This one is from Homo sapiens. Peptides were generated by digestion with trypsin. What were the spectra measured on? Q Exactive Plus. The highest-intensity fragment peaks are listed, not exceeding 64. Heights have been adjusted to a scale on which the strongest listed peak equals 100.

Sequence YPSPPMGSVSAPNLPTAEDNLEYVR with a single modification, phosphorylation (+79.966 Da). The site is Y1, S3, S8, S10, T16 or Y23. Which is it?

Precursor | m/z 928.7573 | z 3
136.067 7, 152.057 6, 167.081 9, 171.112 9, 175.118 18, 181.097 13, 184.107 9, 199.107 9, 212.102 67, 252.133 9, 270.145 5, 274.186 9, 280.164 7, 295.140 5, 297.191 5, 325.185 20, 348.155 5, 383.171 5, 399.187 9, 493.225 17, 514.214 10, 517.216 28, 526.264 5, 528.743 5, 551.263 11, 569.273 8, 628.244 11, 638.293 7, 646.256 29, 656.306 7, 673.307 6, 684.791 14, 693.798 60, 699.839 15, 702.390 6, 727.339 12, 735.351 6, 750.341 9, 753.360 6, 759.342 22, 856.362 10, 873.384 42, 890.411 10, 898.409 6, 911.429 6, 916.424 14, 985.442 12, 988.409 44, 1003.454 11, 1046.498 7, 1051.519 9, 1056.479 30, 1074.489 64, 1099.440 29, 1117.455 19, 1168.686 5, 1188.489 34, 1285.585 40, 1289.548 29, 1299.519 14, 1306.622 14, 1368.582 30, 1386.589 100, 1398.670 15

The answer is Y23, corresponding to YPSPPMGSVSAPNLPTAEDNLEY[Phospho]VR. Looking at y6 at 873.384, y7 at 988.409 and y9 at 1188.489, the match is with Y23, not with T16. Agreement with y11(2+) at 693.798, b11 at 1074.489 and y11 at 1386.589 is found for Y23 but not for S10. The site that agrees with y11(2+) at 693.798, b11 at 1074.489 and y11 at 1386.589 is Y23 and not S8.

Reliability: secure
Fragment ions: 171.11 is int(PT-CO); 175.12 is y1; 181.10 is int(PT-H2O); 184.11 is int(PN-CO); 199.11 is int(PT); 212.10 is int(PN); 252.13 is int(PTA-H2O); 270.15 is int(PTA); 274.19 is y2; 325.19 is int(PNL); 348.16 is b3; 383.17 is int(PPMG); 399.19 is int(PTAE); 514.21 is int(PTAED); 517.22 is y3; 569.27 is int(PPMGSV); 628.24 is y4-H2O; 646.26 is y4; 684.79 is y11-H2O(2+); 693.80 is y11(2+); 750.34 is y12(2+); 759.34 is y5; 856.36 is y6-NH3; 873.38 is y6; 898.41 is b9-H2O; 916.42 is b9; 985.44 is b10-H2O; 988.41 is y7; 1003.45 is b10; 1046.50 is a11; 1056.48 is y19(2+); 1074.49 is b11; 1099.44 is y8-H2O; 1117.46 is y8; 1188.49 is y9; 1285.59 is b13; 1289.55 is y10; 1368.58 is y11-H2O; 1386.59 is y11; 1398.67 is b14